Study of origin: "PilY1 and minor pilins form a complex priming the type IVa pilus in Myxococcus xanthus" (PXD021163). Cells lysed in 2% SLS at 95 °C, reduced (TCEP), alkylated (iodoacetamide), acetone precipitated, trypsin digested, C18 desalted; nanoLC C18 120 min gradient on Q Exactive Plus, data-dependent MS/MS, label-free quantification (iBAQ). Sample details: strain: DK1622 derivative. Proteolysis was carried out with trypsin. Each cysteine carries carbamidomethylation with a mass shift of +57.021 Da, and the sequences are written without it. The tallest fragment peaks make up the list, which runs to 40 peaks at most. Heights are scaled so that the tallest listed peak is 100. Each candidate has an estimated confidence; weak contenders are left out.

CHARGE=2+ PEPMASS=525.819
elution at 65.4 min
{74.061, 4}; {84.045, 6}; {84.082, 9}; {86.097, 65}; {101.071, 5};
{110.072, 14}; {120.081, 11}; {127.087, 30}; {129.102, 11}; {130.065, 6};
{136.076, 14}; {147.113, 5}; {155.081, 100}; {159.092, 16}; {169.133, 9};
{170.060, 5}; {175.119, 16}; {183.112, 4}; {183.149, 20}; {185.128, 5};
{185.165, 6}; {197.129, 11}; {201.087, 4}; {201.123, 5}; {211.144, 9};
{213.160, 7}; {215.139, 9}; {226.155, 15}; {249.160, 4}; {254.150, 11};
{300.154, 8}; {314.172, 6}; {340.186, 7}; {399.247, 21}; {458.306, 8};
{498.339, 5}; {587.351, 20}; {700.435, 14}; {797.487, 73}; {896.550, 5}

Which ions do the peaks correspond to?
b2	155.081
y7	797.487
immonium L/I	86.097
a2	127.087
y7(2+)	399.247
y5	587.351
int(PL-CO)	183.149
y1	175.119
a3	226.155
y6	700.435
b3	254.150
int(PV)	197.129
int(PV-CO)	169.133
int(PL)	211.144
y4	458.306
int(PLE)	340.186
int(VL)	213.160
int(VL-CO)	185.165
immonium E-H2O	84.045
int(LA)	185.128
y8	896.550

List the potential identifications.
GPVPLEVLAR (prob. 99%)

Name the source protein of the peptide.
Methyltransferase (MXAN_1599, Q1DBX2), residues 191 to 200.

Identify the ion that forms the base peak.
m/z 155.081 is b2: the first 2 residues (GP), charge 1+.

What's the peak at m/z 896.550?
m/z 896.550 is due to y8, that is, the last 8 residues (VPLEVLAR), charge 1+.